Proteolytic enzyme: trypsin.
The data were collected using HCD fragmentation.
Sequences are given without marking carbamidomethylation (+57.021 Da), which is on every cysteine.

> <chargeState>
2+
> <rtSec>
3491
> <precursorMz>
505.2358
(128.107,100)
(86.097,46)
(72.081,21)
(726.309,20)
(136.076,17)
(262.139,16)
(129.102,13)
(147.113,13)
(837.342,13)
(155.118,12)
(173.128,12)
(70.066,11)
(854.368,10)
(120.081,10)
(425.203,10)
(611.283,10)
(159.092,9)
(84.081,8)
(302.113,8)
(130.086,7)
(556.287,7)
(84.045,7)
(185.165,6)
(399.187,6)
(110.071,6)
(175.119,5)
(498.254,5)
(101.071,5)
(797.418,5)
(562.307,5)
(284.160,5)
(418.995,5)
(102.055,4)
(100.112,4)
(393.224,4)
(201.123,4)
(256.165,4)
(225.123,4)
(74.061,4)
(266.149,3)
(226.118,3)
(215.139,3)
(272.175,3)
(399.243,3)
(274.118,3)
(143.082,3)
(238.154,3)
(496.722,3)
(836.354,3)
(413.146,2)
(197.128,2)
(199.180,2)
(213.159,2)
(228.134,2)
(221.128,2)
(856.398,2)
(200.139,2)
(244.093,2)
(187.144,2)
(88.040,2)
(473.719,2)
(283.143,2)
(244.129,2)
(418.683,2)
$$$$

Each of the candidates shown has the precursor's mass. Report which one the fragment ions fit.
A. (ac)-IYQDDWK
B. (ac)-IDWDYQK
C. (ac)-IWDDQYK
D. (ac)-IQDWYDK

The answer is D. Ion matches (b and y): 2 for A, 2 for B, 2 for C and 8 for D.

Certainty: confident
Fragment annotation:
m/z 147.113: y1
m/z 262.139: y2
m/z 425.203: y3
m/z 611.283: y4
m/z 726.309: y5
m/z 854.368: y6
m/z 284.160: b2
m/z 399.187: b3
m/z 129.102: y1-H2O
m/z 130.086: y1-NH3
m/z 244.129: y2-H2O
m/z 836.354: y6-H2O
m/z 837.342: y6-NH3
m/z 418.683: y6-H2O++
m/z 266.149: b2-H2O
m/z 128.107: a1
m/z 256.165: a2
m/z 496.722: precursor-NH3++
m/z 244.093: QD internal
m/z 274.118: DW-CO internal
m/z 302.113: DW internal
m/z 84.045: imm Q-NH3
m/z 84.081: imm K-NH3
m/z 86.097: imm L/I
m/z 88.040: imm D
m/z 101.071: imm Q
m/z 136.076: imm Y
m/z 159.092: imm W